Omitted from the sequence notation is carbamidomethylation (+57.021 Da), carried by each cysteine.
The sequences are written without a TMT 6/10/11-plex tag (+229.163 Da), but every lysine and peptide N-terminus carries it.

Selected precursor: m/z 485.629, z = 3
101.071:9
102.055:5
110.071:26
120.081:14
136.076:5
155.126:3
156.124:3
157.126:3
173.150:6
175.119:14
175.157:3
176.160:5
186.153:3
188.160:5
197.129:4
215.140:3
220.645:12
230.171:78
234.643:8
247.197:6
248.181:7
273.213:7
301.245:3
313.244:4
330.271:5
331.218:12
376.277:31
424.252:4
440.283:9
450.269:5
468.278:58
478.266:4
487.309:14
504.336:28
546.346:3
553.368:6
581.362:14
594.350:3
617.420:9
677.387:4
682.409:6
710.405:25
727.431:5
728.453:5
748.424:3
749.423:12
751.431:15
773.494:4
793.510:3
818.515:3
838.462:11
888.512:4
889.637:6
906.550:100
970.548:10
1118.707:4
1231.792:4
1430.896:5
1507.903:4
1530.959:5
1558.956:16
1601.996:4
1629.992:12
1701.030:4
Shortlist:
1. THIEQIQK: 99%
Mods: only the fixed ones | Molecular formula: C59[13C]8H113N15[15N]2O18 | Monoisotopic mass: 1453.8659 Da | Share of listed intensity explained: 50% | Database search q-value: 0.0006
Peak assignments: y_1 376.277 | y_2 504.336 | y_3 617.420 | b_1 331.218 | b_2 468.278 | b_2^2 234.643 | b_3 581.362 | b_4 710.405 | b_5 838.462 | y_2-NH3 487.309 | y_4-NH3 728.453 | b_2-H2O 450.269 | a_2 440.283 | a_3 553.368 | a_4 682.409 | Q immonium 101.071 | E immonium 102.055 | H immonium 110.071 | cleaved tag 230.171

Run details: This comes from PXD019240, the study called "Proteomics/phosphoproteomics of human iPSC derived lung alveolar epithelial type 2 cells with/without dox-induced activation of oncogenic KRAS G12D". organism=Homo sapiens. Conditions of this sample: strain: iPSC line with NKX2-1 GFP and SFTPC tdTomato reporters; material: iPSC-derived alveolar epithelial type 2 cells; genotype: doxycycline-inducible KRAS G12D in AAVS1; extract: whole proteome; tmt mix: doxycycline vs vehicle. Digestion protease: trypsin. Spectra were acquired on Q Exactive HF-X. Processing: isotope clusters collapsed and converted to charge 1; other peaks left as measured.